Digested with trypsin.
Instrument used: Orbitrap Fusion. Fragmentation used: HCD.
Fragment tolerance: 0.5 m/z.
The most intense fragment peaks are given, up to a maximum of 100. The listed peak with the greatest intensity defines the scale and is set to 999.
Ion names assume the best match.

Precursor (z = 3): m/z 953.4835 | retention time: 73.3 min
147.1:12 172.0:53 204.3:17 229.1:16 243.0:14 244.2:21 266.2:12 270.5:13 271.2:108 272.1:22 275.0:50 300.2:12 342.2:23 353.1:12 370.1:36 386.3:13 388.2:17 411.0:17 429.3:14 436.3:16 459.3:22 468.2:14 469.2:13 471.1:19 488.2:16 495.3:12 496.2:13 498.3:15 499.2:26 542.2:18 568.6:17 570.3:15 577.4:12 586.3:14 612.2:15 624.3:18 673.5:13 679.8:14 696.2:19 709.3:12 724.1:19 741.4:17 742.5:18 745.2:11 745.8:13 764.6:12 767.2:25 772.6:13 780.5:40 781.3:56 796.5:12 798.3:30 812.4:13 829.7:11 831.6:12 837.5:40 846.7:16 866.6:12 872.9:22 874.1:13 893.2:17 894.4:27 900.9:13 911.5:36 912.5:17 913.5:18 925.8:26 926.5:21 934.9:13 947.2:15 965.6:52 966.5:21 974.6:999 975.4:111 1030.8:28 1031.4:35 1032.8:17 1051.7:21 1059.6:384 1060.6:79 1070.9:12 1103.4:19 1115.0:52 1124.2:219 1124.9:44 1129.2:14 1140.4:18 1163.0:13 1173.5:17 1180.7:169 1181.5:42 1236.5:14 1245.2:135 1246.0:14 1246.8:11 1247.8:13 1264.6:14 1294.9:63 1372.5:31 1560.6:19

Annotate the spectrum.
y3 at 275.0, y5 at 459.3, y19++ at 925.8, y20++ at 974.6, y22++ at 1059.6, y23++ at 1124.2, y24++ at 1180.7, y25++ at 1245.2, y26++ at 1294.9, b2 at 172.0, b3 at 271.2, b5 at 499.2, b8 at 798.3, b9 at 911.5, y20-H2O++ at 965.6, y23-H2O++ at 1115.0, b9-NH3 at 894.4, a4 at 342.2, b9 isotope at 912.5

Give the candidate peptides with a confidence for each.
GNVVELEGIPGTSAATDRGQGFNEAIAGK
Estimated probability: 99%
Other contenders: n/a

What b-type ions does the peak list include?
b2, b3, b5, b8 and b9.

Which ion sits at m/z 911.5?
m/z 911.5 = b9; the first 9 residues (GNVVELEGI), charge 1+.

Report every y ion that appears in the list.
y3, y5, y19, y20, y22, y23, y24, y25 and y26.